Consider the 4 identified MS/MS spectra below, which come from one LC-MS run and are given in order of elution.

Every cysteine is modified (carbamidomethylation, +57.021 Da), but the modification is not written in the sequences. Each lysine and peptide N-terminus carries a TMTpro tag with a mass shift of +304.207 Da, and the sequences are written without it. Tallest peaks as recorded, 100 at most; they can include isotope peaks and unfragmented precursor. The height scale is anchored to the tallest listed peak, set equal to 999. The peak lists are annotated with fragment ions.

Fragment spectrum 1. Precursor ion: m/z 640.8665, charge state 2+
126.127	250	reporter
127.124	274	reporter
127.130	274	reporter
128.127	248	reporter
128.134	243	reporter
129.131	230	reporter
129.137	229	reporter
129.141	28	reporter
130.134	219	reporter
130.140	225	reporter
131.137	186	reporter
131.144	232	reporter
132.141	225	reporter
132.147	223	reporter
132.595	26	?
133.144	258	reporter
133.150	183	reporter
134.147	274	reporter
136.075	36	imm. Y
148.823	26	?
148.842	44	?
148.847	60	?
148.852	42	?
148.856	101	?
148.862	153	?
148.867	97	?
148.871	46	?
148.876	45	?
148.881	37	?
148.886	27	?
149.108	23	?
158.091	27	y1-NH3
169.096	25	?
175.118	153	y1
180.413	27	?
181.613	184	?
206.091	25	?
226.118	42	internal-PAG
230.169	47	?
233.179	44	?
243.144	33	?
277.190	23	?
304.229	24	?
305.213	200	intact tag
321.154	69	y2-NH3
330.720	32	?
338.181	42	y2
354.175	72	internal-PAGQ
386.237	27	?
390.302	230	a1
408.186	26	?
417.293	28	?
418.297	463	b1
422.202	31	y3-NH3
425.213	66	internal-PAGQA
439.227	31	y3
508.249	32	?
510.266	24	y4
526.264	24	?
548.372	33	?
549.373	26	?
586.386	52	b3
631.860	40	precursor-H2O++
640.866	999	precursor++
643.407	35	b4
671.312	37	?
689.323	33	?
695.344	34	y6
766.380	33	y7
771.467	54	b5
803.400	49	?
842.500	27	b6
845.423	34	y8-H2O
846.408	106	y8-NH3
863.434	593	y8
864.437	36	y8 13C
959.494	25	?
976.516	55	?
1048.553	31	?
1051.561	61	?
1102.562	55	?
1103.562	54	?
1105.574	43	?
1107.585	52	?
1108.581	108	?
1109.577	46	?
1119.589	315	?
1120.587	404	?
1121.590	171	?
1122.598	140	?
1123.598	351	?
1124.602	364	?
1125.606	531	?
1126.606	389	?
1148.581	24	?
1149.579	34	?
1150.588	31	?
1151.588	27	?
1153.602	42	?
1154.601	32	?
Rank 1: LPAGQATYR (99%)
Modified residues: only the fixed ones
Theoretical neutral mass: 1279.7209 Da
Taxon: Homo sapiens

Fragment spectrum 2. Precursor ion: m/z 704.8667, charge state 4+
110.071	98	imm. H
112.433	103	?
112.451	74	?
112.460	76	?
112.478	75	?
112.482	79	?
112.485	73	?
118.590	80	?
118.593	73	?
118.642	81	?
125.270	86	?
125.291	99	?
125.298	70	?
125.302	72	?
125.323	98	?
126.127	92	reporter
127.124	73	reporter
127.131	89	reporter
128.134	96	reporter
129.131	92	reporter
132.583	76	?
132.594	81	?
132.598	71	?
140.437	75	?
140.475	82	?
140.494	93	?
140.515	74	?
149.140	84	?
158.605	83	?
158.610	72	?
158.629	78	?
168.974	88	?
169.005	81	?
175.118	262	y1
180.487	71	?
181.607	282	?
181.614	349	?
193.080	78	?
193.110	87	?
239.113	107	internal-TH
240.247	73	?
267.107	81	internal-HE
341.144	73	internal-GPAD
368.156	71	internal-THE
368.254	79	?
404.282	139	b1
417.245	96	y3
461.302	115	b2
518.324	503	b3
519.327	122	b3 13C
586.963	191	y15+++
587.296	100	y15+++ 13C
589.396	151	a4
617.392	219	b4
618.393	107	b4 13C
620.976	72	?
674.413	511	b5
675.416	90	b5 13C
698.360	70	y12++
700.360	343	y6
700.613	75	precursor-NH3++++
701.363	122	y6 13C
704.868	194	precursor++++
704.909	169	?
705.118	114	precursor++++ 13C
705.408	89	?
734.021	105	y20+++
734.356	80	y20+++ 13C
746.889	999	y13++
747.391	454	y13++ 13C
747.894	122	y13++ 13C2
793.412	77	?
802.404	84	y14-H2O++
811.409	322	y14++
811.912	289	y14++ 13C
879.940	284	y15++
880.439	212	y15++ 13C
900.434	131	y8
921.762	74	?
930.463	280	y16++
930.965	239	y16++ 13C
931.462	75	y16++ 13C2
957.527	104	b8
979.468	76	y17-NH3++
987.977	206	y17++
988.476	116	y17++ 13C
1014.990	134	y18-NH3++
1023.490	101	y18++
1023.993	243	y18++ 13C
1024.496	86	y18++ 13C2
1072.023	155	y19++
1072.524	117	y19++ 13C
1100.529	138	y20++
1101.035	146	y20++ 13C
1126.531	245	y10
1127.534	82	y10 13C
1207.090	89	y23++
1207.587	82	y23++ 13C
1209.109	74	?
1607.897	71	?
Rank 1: VGGVGPADTHEPLRPEAEPGELER (99%)
Modified residues: only the fixed ones
Theoretical neutral mass: 2815.4425 Da
Taxon: Homo sapiens

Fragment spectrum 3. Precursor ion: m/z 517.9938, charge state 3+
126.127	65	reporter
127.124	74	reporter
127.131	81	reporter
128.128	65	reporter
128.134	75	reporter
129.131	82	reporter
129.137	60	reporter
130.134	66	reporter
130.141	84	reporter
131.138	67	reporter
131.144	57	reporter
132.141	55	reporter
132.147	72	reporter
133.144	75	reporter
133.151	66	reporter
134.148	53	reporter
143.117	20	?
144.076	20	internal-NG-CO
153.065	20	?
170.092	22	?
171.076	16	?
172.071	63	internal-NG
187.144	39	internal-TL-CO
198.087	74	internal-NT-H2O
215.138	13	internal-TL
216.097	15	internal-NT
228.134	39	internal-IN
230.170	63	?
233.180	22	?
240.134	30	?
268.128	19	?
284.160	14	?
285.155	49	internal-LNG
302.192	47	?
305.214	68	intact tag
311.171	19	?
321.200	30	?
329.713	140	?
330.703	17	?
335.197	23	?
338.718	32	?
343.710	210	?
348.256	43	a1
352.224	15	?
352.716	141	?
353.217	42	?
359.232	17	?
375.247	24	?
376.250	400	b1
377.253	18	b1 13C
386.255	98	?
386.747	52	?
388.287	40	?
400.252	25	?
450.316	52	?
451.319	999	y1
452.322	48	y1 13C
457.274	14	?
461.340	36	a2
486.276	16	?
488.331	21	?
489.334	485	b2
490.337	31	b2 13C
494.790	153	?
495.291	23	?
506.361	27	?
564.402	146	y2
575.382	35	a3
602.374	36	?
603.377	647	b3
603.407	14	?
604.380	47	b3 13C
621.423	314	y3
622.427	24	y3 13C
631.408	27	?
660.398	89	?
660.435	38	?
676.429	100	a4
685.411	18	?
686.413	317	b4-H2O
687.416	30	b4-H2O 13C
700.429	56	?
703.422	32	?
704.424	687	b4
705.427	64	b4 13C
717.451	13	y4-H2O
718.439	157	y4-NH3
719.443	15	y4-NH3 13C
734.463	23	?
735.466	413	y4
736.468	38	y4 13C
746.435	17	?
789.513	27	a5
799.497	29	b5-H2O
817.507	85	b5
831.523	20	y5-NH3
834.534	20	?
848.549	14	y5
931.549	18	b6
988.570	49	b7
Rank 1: AINTLNGLK (99%)
Modified residues: only the fixed ones
Theoretical neutral mass: 1550.9641 Da
Taxon: Homo sapiens

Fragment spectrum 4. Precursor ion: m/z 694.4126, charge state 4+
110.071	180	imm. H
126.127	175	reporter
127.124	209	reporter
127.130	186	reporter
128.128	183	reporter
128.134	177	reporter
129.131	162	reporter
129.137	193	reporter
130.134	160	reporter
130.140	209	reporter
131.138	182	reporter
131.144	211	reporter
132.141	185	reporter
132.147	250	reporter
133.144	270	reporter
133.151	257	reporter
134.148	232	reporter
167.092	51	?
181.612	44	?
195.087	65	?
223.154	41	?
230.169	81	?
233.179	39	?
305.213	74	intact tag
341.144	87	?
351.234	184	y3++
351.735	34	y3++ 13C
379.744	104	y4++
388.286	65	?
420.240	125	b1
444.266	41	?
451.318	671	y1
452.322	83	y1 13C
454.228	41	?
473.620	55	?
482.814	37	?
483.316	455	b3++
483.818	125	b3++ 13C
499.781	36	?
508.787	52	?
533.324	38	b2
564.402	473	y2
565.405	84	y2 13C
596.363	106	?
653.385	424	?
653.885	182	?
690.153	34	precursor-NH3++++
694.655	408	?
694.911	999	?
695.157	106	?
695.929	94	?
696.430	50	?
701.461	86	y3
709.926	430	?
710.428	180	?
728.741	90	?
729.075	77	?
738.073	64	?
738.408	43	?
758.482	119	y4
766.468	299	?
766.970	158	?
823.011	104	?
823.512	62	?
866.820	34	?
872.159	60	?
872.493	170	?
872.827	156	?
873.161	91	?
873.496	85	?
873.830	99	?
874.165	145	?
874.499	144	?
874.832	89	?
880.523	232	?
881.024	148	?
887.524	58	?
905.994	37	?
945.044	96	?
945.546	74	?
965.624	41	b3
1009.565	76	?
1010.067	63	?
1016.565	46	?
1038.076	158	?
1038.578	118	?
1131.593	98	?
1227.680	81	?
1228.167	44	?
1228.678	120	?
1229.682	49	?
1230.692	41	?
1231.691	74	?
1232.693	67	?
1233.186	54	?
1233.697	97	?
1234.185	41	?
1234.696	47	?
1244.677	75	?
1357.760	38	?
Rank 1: DIKPDNILIDRDGHIK (90%)
Modified residues: only the fixed ones
Theoretical neutral mass: 2773.6272 Da
Taxon: Homo sapiens

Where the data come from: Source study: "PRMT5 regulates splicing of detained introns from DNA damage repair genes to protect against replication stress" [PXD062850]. organism=Homo sapiens. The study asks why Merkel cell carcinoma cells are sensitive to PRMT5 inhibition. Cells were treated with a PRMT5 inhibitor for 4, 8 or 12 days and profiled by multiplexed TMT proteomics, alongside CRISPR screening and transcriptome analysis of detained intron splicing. Urea lysis, reduction and alkylation, chloroform-methanol precipitation, LysC/trypsin digestion, TMT labelling, basic pH reversed-phase fractionation (96 concatenated to 24, 12 analysed), LC-MS/MS on Orbitrap Eclipse. Sample conditions: material: Merkel cell carcinoma cells. Proteins were digested with trypsin. These are HCD spectra acquired on Orbitrap Eclipse.